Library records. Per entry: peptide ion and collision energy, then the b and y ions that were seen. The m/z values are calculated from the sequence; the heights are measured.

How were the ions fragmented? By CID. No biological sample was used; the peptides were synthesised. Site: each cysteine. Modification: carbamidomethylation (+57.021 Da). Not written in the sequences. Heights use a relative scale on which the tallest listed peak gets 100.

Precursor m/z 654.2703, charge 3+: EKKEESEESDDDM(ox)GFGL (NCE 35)
peak_mz 189.1234, I 2, ion y2+; peak_mz 258.1448, I 1, ion b2+; peak_mz 322.6661, I 1, ion b5++; peak_mz 336.1918, I 1, ion y3+;
peak_mz 366.1821, I 1, ion b6++; peak_mz 386.2398, I 1, ion b3+; peak_mz 393.2133, I 1, ion y4+; peak_mz 430.7034, I 1, ion b7++;
peak_mz 495.2247, I 2, ion b8++; peak_mz 515.2824, I 1, ion b4+; peak_mz 538.7407, I 1, ion b9++; peak_mz 540.2487, I 1, ion y5+;
peak_mz 596.2542, I 2, ion b10++; peak_mz 644.3250, I 1, ion b5+; peak_mz 653.7677, I 1, ion b11++; peak_mz 655.2756, I 1, ion y6+;
peak_mz 711.2812, I 4, ion b12++; peak_mz 731.3570, I 1, ion b6+; peak_mz 770.3026, I 1, ion y7+; peak_mz 784.7989, I 8, ion b13++;
peak_mz 813.3096, I 20, ion b14++; peak_mz 852.3331, I 1, ion y15++; peak_mz 860.3996, I 1, ion b7+; peak_mz 885.3295, I 1, ion y8+;
peak_mz 886.8438, I 100, ion b15++; peak_mz 915.3546, I 52, ion b16++; peak_mz 916.3806, I 11, ion y16++; peak_mz 972.3615, I 1, ion y9+;
peak_mz 989.4422, I 1, ion b8+; peak_mz 1076.4742, I 1, ion b9+; peak_mz 1101.4041, I 1, ion y10+; peak_mz 1191.5012, I 1, ion b10+;
peak_mz 1230.4467, I 1, ion y11+; peak_mz 1306.5281, I 1, ion b11+; peak_mz 1317.4788, I 1, ion y12+; peak_mz 1421.5551, I 1, ion b12+

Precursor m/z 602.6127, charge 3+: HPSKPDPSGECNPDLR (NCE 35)
peak_mz 175.1190, I 2, ion y1+; peak_mz 202.1186, I 1, ion y3++; peak_mz 235.1190, I 19, ion b2+; peak_mz 250.6450, I 1, ion y4++;
peak_mz 274.1530, I 4, ion b5++; peak_mz 288.2030, I 76, ion y2+; peak_mz 307.6665, I 1, ion y5++; peak_mz 331.6665, I 8, ion b6++;
peak_mz 380.1928, I 1, ion b7++; peak_mz 387.6818, I 2, ion y6++; peak_mz 403.2299, I 1, ion y3+; peak_mz 423.7089, I 3, ion b8++;
peak_mz 450.2459, I 1, ion b4+; peak_mz 452.2031, I 1, ion y7++; peak_mz 452.2196, I 1, ion b9++; peak_mz 480.7138, I 1, ion y8++;
peak_mz 500.2827, I 12, ion y4+; peak_mz 516.7409, I 5, ion b10++; peak_mz 524.2299, I 1, ion y9++; peak_mz 547.2987, I 1, ion b5+;
peak_mz 572.7562, I 75, ion y10++; peak_mz 596.7562, I 10, ion b11++; peak_mz 614.3256, I 6, ion y5+; peak_mz 630.2697, I 1, ion y11++;
peak_mz 653.7776, I 5, ion b12++; peak_mz 662.3256, I 23, ion b6+; peak_mz 678.7961, I 2, ion y12++; peak_mz 702.3041, I 1, ion b13++;
peak_mz 742.8436, I 5, ion y13++; peak_mz 759.8175, I 83, ion b14++; peak_mz 774.3563, I 12, ion y6+; peak_mz 786.3596, I 16, ion y14++;
peak_mz 816.3596, I 2, ion b15++; peak_mz 834.8859, I 100, ion y15++; peak_mz 846.4105, I 1, ion b8+; peak_mz 903.3989, I 3, ion y7+;
peak_mz 903.4319, I 3, ion b9+; peak_mz 960.4203, I 9, ion y8+; peak_mz 1032.4745, I 1, ion b10+; peak_mz 1047.4524, I 2, ion y9+;
peak_mz 1144.5051, I 14, ion y10+; peak_mz 1192.5051, I 1, ion b11+; peak_mz 1259.5321, I 1, ion y11+; peak_mz 1306.5481, I 1, ion b12+;
peak_mz 1356.5848, I 2, ion y12+

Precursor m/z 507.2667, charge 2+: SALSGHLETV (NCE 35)
peak_mz 159.0764, I 6, ion b2+; peak_mz 219.1339, I 37, ion y2+; peak_mz 272.1605, I 11, ion b3+; peak_mz 277.1401, I 1, ion b6++;
peak_mz 328.1741, I 1, ion y6++; peak_mz 333.6821, I 1, ion b7++; peak_mz 348.1765, I 1, ion y3+; peak_mz 359.1925, I 6, ion b4+;
peak_mz 416.2140, I 2, ion b5+; peak_mz 428.2322, I 56, ion y8++; peak_mz 448.7273, I 100, ion b9++; peak_mz 461.2606, I 4, ion y4+;
peak_mz 553.2729, I 2, ion b6+; peak_mz 598.3195, I 3, ion y5+; peak_mz 655.3409, I 11, ion y6+; peak_mz 666.3569, I 4, ion b7+;
peak_mz 742.3730, I 32, ion y7+; peak_mz 795.3995, I 69, ion b8+; peak_mz 855.4570, I 18, ion y8+; peak_mz 896.4472, I 26, ion b9+;
peak_mz 926.4942, I 1, ion y9+

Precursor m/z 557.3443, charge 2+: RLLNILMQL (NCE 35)
peak_mz 249.1634, I 1, ion b4++; peak_mz 260.1605, I 57, ion y2+; peak_mz 270.1924, I 2, ion b2+; peak_mz 362.2474, I 16, ion b6++;
peak_mz 383.2765, I 6, ion b3+; peak_mz 391.2010, I 36, ion y3+; peak_mz 427.7677, I 80, ion b7++; peak_mz 491.7970, I 92, ion b8++;
peak_mz 497.3195, I 8, ion b4+; peak_mz 504.2850, I 30, ion y4+; peak_mz 610.4035, I 43, ion b5+; peak_mz 617.3691, I 7, ion y5+;
peak_mz 723.4875, I 94, ion b6+; peak_mz 731.4120, I 5, ion y6+; peak_mz 844.4961, I 3, ion y7+; peak_mz 854.5281, I 100, ion b7+;
peak_mz 982.5866, I 18, ion b8+

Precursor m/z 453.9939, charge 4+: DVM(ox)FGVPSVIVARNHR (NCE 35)
peak_mz 175.1190, I 4, ion y1+; peak_mz 215.1026, I 9, ion b2+; peak_mz 218.4579, I 2, ion y5+++; peak_mz 251.4807, I 1, ion y6+++;
peak_mz 289.1754, I 3, ion y7+++; peak_mz 291.6646, I 1, ion y4++; peak_mz 312.1779, I 1, ion y2+; peak_mz 322.1982, I 5, ion y8+++;
peak_mz 327.1831, I 3, ion y5++; peak_mz 351.2088, I 1, ion y9+++; peak_mz 362.1380, I 6, ion b3+; peak_mz 376.7173, I 8, ion y6++;
peak_mz 416.5826, I 9, ion y11+++; peak_mz 426.2208, I 10, ion y3+; peak_mz 433.2594, I 22, ion y7++; peak_mz 482.7936, I 12, ion y8++;
peak_mz 484.6125, I 55, ion y13+++; peak_mz 509.2065, I 7, ion b4+; peak_mz 526.3096, I 15, ion y9++; peak_mz 533.6243, I 42, ion y14+++;
peak_mz 566.2279, I 97, ion b5+; peak_mz 566.6471, I 97, ion y15+++; peak_mz 574.8360, I 100, ion y10++; peak_mz 624.3702, I 3, ion y11++;
peak_mz 653.3590, I 2, ion y5+; peak_mz 665.2963, I 57, ion b6+; peak_mz 694.3738, I 2, ion b13++; peak_mz 726.4152, I 1, ion y13++;
peak_mz 751.3952, I 1, ion b14++; peak_mz 752.4274, I 1, ion y6+; peak_mz 762.3491, I 1, ion b7+; peak_mz 849.3811, I 1, ion b8+;
peak_mz 849.4670, I 1, ion y15++; peak_mz 865.5115, I 1, ion y7+; peak_mz 948.4495, I 1, ion b9+; peak_mz 1061.5336, I 1, ion b10+;
peak_mz 1231.6392, I 1, ion b12+

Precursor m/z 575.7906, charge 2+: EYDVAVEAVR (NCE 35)
peak_mz 175.1190, I 5, ion y1+; peak_mz 274.1874, I 8, ion y2+; peak_mz 287.1714, I 1, ion y5++; peak_mz 293.1132, I 3, ion b2+;
peak_mz 322.6899, I 1, ion y6++; peak_mz 345.2245, I 28, ion y3+; peak_mz 372.2242, I 1, ion y7++; peak_mz 408.1401, I 4, ion b3+;
peak_mz 429.7376, I 2, ion y8++; peak_mz 474.2671, I 66, ion y4+; peak_mz 507.2086, I 10, ion b4+; peak_mz 511.2693, I 1, ion y9++;
peak_mz 573.3355, I 1, ion y5+; peak_mz 578.2457, I 1, ion b5+; peak_mz 644.3726, I 100, ion y6+; peak_mz 677.3141, I 9, ion b6+;
peak_mz 743.4410, I 10, ion y7+; peak_mz 806.3567, I 4, ion b7+; peak_mz 858.4680, I 15, ion y8+; peak_mz 877.3938, I 3, ion b8+;
peak_mz 976.4622, I 4, ion b9+; peak_mz 1021.5313, I 1, ion y9+

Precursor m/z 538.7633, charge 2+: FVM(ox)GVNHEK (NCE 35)
peak_mz 247.1441, I 24, ion b2+; peak_mz 264.1323, I 1, ion y4++; peak_mz 276.1554, I 10, ion y2+; peak_mz 313.6665, I 1, ion y5++;
peak_mz 394.1795, I 32, ion b3+; peak_mz 413.2143, I 8, ion y3+; peak_mz 415.6949, I 100, ion y7++; peak_mz 451.2010, I 7, ion b4+;
peak_mz 465.2291, I 30, ion y8++; peak_mz 465.7105, I 30, ion b8++; peak_mz 527.2573, I 30, ion y4+; peak_mz 550.2694, I 6, ion b5+;
peak_mz 626.3256, I 9, ion y5+; peak_mz 664.3123, I 3, ion b6+; peak_mz 683.3471, I 81, ion y6+; peak_mz 801.3712, I 11, ion b7+;
peak_mz 830.3825, I 87, ion y7+; peak_mz 929.4509, I 3, ion y8+; peak_mz 930.4138, I 14, ion b8+

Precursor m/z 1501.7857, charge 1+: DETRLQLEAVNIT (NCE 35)
peak_mz 446.2609, I 1, ion y4+; peak_mz 502.2256, I 2, ion b4+; peak_mz 517.2980, I 1, ion y5+; peak_mz 615.3097, I 1, ion b5+;
peak_mz 646.3406, I 1, ion y6+; peak_mz 743.3682, I 2, ion b6+; peak_mz 759.4247, I 1, ion y7+; peak_mz 856.4523, I 3, ion b7+;
peak_mz 887.4833, I 1, ion y8+; peak_mz 985.4949, I 24, ion b8+; peak_mz 1000.5673, I 1, ion y9+; peak_mz 1056.5320, I 4, ion b9+;
peak_mz 1155.6005, I 6, ion b10+; peak_mz 1156.6685, I 6, ion y10+; peak_mz 1257.7162, I 100, ion y11+; peak_mz 1269.6433, I 20, ion b11+;
peak_mz 1382.7274, I 20, ion b12+; peak_mz 1386.7587, I 71, ion y12+

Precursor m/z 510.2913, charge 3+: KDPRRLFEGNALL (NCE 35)
peak_mz 171.0946, I 1, ion b3++; peak_mz 244.1292, I 7, ion b2+; peak_mz 245.1860, I 2, ion y2+; peak_mz 249.1452, I 1, ion b4++;
peak_mz 316.2231, I 1, ion y3+; peak_mz 327.1957, I 1, ion b5++; peak_mz 341.1819, I 1, ion b3+; peak_mz 383.7378, I 1, ion b6++;
peak_mz 457.2720, I 14, ion b7++; peak_mz 487.2875, I 1, ion y5+; peak_mz 521.7933, I 3, ion b8++; peak_mz 550.3040, I 1, ion b9++;
peak_mz 607.3254, I 2, ion b10++; peak_mz 616.3301, I 1, ion y6+; peak_mz 642.8440, I 33, ion b11++; peak_mz 643.3724, I 100, ion y11++;
peak_mz 653.3842, I 1, ion b5+; peak_mz 763.3985, I 1, ion y7+; peak_mz 876.4825, I 1, ion y8+; peak_mz 913.5366, I 1, ion b7+;
peak_mz 1032.5836, I 1, ion y9+; peak_mz 1042.5792, I 1, ion b8+

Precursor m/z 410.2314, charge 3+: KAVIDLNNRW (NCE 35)
peak_mz 150.1075, I 1, ion b3++; peak_mz 181.1028, I 1, ion y2++; peak_mz 200.1394, I 2, ion b2+; peak_mz 205.0972, I 27, ion y1+;
peak_mz 238.1242, I 8, ion y3++; peak_mz 264.1630, I 9, ion b5++; peak_mz 295.1457, I 39, ion y4++; peak_mz 299.2078, I 19, ion b3+;
peak_mz 320.7050, I 36, ion b6++; peak_mz 351.6877, I 24, ion y5++; peak_mz 361.1983, I 14, ion y2+; peak_mz 377.7265, I 36, ion b7++;
peak_mz 409.2012, I 1, ion y6++; peak_mz 412.2918, I 3, ion b4+; peak_mz 434.7480, I 10, ion b8++; peak_mz 465.7432, I 5, ion y7++;
peak_mz 475.2412, I 64, ion y3+; peak_mz 512.7985, I 51, ion b9++; peak_mz 515.2775, I 6, ion y8++; peak_mz 527.3188, I 100, ion b5+;
peak_mz 550.7960, I 4, ion y9++; peak_mz 589.2841, I 69, ion y4+; peak_mz 640.4028, I 32, ion b6+; peak_mz 702.3682, I 2, ion y5+;
peak_mz 754.4457, I 2, ion b7+; peak_mz 817.3951, I 1, ion y6+; peak_mz 930.4792, I 1, ion y7+

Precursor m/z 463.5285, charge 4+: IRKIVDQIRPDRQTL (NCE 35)
peak_mz 132.1019, I 1, ion y1+; peak_mz 133.4340, I 1, ion b3+++; peak_mz 171.1287, I 1, ion b4+++; peak_mz 199.6473, I 1, ion b3++;
peak_mz 204.1515, I 1, ion b5+++; peak_mz 233.1496, I 2, ion y2+; peak_mz 242.4938, I 13, ion b6+++; peak_mz 256.1894, I 8, ion b4++;
peak_mz 259.1583, I 1, ion y4++; peak_mz 270.1924, I 4, ion b2+; peak_mz 285.1800, I 2, ion b7+++; peak_mz 305.7236, I 7, ion b5++;
peak_mz 316.6718, I 1, ion y5++; peak_mz 322.8747, I 1, ion b8+++; peak_mz 333.5296, I 2, ion y8+++; peak_mz 361.2082, I 1, ion y3+;
peak_mz 363.2371, I 30, ion b6++; peak_mz 365.1981, I 2, ion y6++; peak_mz 374.9084, I 9, ion b9+++; peak_mz 376.2158, I 3, ion y9+++;
peak_mz 398.2874, I 23, ion b3+; peak_mz 407.2593, I 5, ion b10+++; peak_mz 414.5581, I 5, ion y10+++; peak_mz 443.2487, I 16, ion y7++;
peak_mz 445.6016, I 19, ion b11+++; peak_mz 447.5809, I 6, ion y11+++; peak_mz 485.2756, I 2, ion y12+++; peak_mz 497.6353, I 8, ion b12+++;
peak_mz 499.7907, I 27, ion y8++; peak_mz 511.3715, I 9, ion b4+; peak_mz 517.3093, I 12, ion y4+; peak_mz 527.9739, I 3, ion y13+++;
peak_mz 540.3215, I 3, ion b13+++; peak_mz 563.8200, I 100, ion y9++; peak_mz 574.0041, I 12, ion b14+++; peak_mz 580.0076, I 19, ion y14+++;
peak_mz 610.3853, I 9, ion b10++; peak_mz 610.4399, I 9, ion b5+; peak_mz 621.3335, I 61, ion y10++; peak_mz 632.3362, I 1, ion y5+;
peak_mz 670.8677, I 25, ion y11++; peak_mz 725.4669, I 5, ion b6+; peak_mz 727.4097, I 5, ion y12++; peak_mz 729.3890, I 5, ion y6+;
peak_mz 745.9493, I 1, ion b12++; peak_mz 791.4572, I 1, ion y13++; peak_mz 853.5254, I 1, ion b7+; peak_mz 860.5024, I 1, ion b14++;
peak_mz 869.5078, I 1, ion y14++; peak_mz 966.6095, I 1, ion b8+; peak_mz 998.5742, I 1, ion y8+; peak_mz 1122.7106, I 1, ion b9+

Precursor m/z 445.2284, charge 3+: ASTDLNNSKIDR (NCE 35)
peak_mz 159.0764, I 10, ion b2+; peak_mz 175.1190, I 1, ion y1+; peak_mz 260.1241, I 1, ion b3+; peak_mz 266.1661, I 1, ion y4++;
peak_mz 290.1459, I 1, ion y2+; peak_mz 309.6821, I 1, ion y5++; peak_mz 366.7036, I 1, ion y6++; peak_mz 375.1510, I 3, ion b4+;
peak_mz 403.2299, I 1, ion y3+; peak_mz 423.7250, I 13, ion y7++; peak_mz 480.2671, I 22, ion y8++; peak_mz 488.2351, I 2, ion b5+;
peak_mz 531.3250, I 2, ion y4+; peak_mz 537.7805, I 47, ion y9++; peak_mz 580.2831, I 2, ion b11++; peak_mz 588.3044, I 100, ion y10++;
peak_mz 602.2780, I 1, ion b6+; peak_mz 618.3569, I 1, ion y5+; peak_mz 631.8204, I 17, ion y11++; peak_mz 716.3210, I 1, ion b7+;
peak_mz 732.3999, I 1, ion y6+

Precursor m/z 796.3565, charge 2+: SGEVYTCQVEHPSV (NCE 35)
peak_mz 274.1034, I 17, ion b3+; peak_mz 302.1711, I 25, ion y3+; peak_mz 373.1718, I 20, ion b4+; peak_mz 439.2299, I 26, ion y4+;
peak_mz 478.2187, I 1, ion y8++; peak_mz 536.2351, I 21, ion b5+; peak_mz 568.2725, I 31, ion y5+; peak_mz 610.2742, I 8, ion y10++;
peak_mz 637.2828, I 14, ion b6+; peak_mz 645.7746, I 3, ion b11++; peak_mz 659.8085, I 20, ion y11++; peak_mz 667.3409, I 47, ion y6+;
peak_mz 694.3010, I 2, ion b12++; peak_mz 724.3297, I 6, ion y12++; peak_mz 737.8170, I 19, ion b13++; peak_mz 925.3720, I 22, ion b8+;
peak_mz 955.4302, I 53, ion y8+; peak_mz 1024.4404, I 33, ion b9+; peak_mz 1056.4779, I 100, ion y9+; peak_mz 1153.4830, I 51, ion b10+;
peak_mz 1219.5413, I 93, ion y10+; peak_mz 1290.5419, I 46, ion b11+; peak_mz 1318.6096, I 9, ion y11+; peak_mz 1387.5947, I 1, ion b12+;
peak_mz 1447.6522, I 1, ion y12+